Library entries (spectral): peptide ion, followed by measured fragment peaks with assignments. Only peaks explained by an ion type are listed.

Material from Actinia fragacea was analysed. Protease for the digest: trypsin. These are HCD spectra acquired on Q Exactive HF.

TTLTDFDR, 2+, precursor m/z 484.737
[120.081,8.89] immonium F
[175.107,59.33] a2
[175.118,39.99] y1
[185.091,34.30] b2-H2O
[187.143,18.68] internal TL-CO
[197.128,5.11] internal TL-H2O
[203.102,35.77] b2
[215.138,10.85] internal TL
[273.119,5.25] y2-NH3
[298.175,11.80] b3-H2O
[374.684,3.37] y6-H2O++
[420.185,4.24] y3-NH3
[425.206,3.41] y7-H2O++
[437.212,45.09] y3
[552.239,31.93] y4
[635.275,3.30] y5-H2O
[653.286,100.00] y5
[748.360,7.88] y6-H2O
[749.348,3.80] y6-NH3
[766.369,96.00] y6
[867.416,10.40] y7
Confidence: 0.99

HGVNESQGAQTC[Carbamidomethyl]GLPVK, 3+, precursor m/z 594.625
[101.072,70.13] immonium Q
[102.056,54.44] immonium E
[110.072,66.42] immonium H
[129.103,100.00] y1-H2O
[130.087,33.72] y1-NH3
[133.043,21.13] immonium C(cam)
[147.113,68.84] y1
[195.088,23.09] b2
[343.234,85.68] y3
[408.199,23.34] b4
[537.242,42.17] b5
[606.260,25.88] b6-H2O
[774.417,45.06] y7
[809.347,25.11] b8
[880.389,30.01] b9
[1030.534,21.94] y10
Confidence: 0.99

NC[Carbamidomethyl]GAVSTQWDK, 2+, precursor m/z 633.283
[101.071,21.25] immonium Q
[129.103,100.00] y1-H2O
[130.087,17.46] y1-NH3
[133.043,16.39] immonium C(cam)
[147.113,37.13] y1
[230.114,14.44] internal TQ
[247.087,10.42] a2
[258.145,16.02] internal AVS
[262.139,14.73] y2
[275.081,42.75] b2
[289.097,19.24] internal C[Carbamidomethyl]GA
[315.077,10.69] b3-NH3
[332.103,22.06] b3
[403.138,14.53] b4
[448.219,24.24] y3
[677.324,10.80] y5
[764.356,53.66] y6
[863.427,29.25] y7
[934.461,13.53] y8
[991.486,50.83] y9
Confidence: 0.99

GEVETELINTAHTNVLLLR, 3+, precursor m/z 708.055
[159.076,50.83] a2
[175.118,23.73] y1
[187.071,100.00] b2
[201.123,32.23] internal EV-CO
[229.117,25.51] internal EV
[231.097,25.63] internal ET
[258.144,16.83] a3
[286.138,30.22] b3
[344.178,17.14] internal TEL
[626.359,38.26] y11++
[682.901,35.47] y12++
[727.476,17.33] y6
[739.441,30.35] y13++
[803.963,23.49] y14++
[828.526,38.45] y7
[854.487,40.58] y15++
[910.002,19.81] y16-H2O++
[919.008,27.91] y16++
[965.585,55.27] y8
[1036.623,33.13] y9
[1137.671,21.12] y10
[1251.709,49.49] y11
Confidence: 0.99

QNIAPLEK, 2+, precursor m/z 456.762
[101.071,12.41] a1
[102.055,10.40] immonium E
[129.102,20.69] y1-H2O
[130.087,16.25] y1-NH3
[147.113,28.27] y1
[183.149,9.45] internal PL-CO
[211.144,12.55] internal PL
[225.098,18.80] b2-H2O
[226.082,17.85] b2-NH3
[243.109,12.87] b2
[258.145,27.51] y2-H2O
[276.155,30.13] y2
[338.182,9.86] b3-H2O
[339.166,24.99] b3-NH3
[340.187,19.96] internal PLE
[389.240,10.77] y3
[409.219,28.44] b4-H2O
[411.225,7.31] internal APLE
[447.756,35.94] precursor-H2O++
[486.292,100.00] y4
[539.318,6.49] y5-H2O
[557.329,49.76] y5
[619.355,11.76] b6-H2O
[670.413,13.96] y6
[748.397,6.63] b7-H2O
Confidence: 0.99

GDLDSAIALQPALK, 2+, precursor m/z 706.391
[147.112,7.61] y1
[169.096,6.47] internal PA
[173.055,7.27] b2
[185.127,5.22] internal AI
[201.122,5.62] internal DL-CO
[203.065,5.15] internal DS
[229.117,15.47] internal DL
[260.195,7.03] y2
[282.180,7.80] internal PAL
[286.138,12.01] b3
[316.148,5.07] internal LDS
[387.185,6.89] internal LDSA
[401.164,10.43] b4
[428.284,100.00] y4
[539.315,14.75] y5-NH3
[541.222,10.69] b6-H2O
[556.342,10.05] y5
[559.234,12.12] b6
[669.425,21.63] y6
[740.461,57.76] y7
[853.545,44.24] y8
[924.581,17.02] y9
[1011.614,16.72] y10
[1126.638,10.87] y11
Confidence: 0.99